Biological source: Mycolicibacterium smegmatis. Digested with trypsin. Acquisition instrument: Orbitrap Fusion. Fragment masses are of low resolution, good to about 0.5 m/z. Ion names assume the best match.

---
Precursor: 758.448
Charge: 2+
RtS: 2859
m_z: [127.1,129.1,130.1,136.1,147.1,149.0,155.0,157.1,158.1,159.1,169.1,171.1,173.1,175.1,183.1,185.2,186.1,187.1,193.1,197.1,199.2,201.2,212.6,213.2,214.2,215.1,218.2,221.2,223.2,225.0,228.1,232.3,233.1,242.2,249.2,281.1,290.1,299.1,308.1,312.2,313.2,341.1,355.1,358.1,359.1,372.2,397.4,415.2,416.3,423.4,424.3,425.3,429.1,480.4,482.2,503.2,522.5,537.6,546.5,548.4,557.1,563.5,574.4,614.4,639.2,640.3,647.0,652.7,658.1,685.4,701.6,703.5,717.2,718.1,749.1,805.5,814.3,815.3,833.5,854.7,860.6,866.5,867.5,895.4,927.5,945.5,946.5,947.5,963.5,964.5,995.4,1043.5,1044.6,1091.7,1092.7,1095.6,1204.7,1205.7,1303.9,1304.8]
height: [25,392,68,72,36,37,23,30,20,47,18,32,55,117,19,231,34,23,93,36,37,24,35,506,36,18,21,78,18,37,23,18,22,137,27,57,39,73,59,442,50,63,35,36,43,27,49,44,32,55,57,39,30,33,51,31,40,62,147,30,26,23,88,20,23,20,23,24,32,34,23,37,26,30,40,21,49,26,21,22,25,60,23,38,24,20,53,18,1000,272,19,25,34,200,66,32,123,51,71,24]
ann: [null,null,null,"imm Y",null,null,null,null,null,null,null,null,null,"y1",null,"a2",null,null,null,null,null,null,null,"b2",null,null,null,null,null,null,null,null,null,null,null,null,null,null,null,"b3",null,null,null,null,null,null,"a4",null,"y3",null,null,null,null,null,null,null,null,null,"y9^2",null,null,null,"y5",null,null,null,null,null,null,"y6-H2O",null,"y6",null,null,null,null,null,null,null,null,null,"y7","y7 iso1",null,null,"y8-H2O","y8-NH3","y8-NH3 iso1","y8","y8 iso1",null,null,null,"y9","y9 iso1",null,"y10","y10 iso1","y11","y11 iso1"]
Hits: {"LVVIKPYEASQLR": "99%"}
Modified residues: none; Source protein: Ribosome-recycling factor (frr, A0QVE0); Position in protein: 64-76; Neutral mass: 1514.881 Da; Order not shown by the fragments: L1-V2, A9-S10, Q11-L12